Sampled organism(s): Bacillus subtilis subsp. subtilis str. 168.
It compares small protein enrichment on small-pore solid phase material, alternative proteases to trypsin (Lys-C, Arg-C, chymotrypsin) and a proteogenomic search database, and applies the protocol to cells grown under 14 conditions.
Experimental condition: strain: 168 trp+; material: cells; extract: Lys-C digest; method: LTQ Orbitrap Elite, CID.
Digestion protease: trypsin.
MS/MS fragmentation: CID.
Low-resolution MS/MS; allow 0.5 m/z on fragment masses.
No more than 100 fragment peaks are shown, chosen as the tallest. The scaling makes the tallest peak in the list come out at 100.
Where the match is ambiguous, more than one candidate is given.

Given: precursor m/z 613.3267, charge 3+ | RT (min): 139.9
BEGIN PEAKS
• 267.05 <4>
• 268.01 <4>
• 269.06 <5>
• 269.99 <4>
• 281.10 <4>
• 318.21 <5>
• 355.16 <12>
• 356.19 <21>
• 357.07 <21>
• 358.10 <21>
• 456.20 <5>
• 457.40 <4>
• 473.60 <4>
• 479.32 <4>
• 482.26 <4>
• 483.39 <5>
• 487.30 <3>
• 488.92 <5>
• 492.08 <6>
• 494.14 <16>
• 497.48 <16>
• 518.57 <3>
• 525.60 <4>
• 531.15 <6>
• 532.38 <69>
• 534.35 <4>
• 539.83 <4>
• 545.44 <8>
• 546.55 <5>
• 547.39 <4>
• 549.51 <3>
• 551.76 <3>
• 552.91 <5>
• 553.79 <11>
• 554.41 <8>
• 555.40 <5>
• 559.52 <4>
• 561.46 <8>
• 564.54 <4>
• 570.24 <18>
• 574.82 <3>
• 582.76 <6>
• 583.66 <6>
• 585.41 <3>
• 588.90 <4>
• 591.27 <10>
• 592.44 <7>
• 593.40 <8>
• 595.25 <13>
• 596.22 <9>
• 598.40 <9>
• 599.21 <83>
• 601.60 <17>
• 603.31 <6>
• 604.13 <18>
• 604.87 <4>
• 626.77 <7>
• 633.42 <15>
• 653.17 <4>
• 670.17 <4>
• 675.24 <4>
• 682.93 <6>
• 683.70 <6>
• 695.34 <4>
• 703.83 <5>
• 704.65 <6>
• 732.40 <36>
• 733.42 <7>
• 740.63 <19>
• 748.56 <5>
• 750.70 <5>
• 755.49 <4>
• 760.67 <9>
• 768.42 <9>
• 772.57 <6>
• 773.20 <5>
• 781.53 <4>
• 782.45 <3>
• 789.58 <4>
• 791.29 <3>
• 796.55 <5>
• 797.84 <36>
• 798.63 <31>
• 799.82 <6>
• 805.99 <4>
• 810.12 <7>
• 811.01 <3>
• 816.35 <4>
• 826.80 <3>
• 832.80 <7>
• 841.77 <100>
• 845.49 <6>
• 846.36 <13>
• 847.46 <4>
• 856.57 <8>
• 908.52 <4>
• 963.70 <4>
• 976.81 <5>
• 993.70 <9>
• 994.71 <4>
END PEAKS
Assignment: (carb)-ISDDIIRHIVVKEEE
Certainty: 0.80
Assigned peaks: 534.35 (y4) | 633.42 (y5) | 732.40 (y6) | 845.49 (y7) | 740.63 (y12++) | 494.14 (y12+++) | 797.84 (y13++) | 532.38 (y13+++) | 841.77 (y14++) | 856.57 (b7) | 993.70 (b8) | 497.48 (b8++) | 553.79 (b9++) | 846.36 (b14++) | 570.24 (y9++ or b5-NH3) | 733.42 (y6 iso1) | 994.71 (b8 iso1)